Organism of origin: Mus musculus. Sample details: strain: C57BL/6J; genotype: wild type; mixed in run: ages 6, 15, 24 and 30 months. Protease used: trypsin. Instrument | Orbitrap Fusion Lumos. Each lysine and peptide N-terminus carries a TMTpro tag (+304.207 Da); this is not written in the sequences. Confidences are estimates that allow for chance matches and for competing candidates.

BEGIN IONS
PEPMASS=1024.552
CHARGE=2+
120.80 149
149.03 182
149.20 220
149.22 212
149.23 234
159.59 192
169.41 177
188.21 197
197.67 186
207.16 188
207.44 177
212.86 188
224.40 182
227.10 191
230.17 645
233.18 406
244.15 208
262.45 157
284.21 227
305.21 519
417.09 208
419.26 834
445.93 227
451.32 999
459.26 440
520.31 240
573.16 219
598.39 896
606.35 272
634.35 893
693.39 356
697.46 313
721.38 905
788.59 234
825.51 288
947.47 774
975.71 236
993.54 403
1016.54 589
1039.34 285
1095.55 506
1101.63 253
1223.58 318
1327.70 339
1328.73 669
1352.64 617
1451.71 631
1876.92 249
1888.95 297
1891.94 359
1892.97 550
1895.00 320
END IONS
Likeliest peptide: NTNSPEFEQVFK [0.99]
PTMs: only the fixed ones
Formula: C80[13C]14H144N18[15N]4O28
Intensity explained: 40%
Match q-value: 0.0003
Neutral mass: 2047.089 Da
Order taken from the database: P5-E6, F7-E8
Assignments: {"y1 +K": 451.32, "y2 +F": 598.39, "y3 +V": 697.46, "y4 +Q": 825.51, "y6 +FE": 1101.63, "b1 +N": 419.26, "b2 +T": 520.31, "b3 +N": 634.35, "b4 +S": 721.38, "b6 +PE": 947.47, "b8 +FE": 1223.58, "a3": 606.35, "a4": 693.39, "whole tag": 305.21}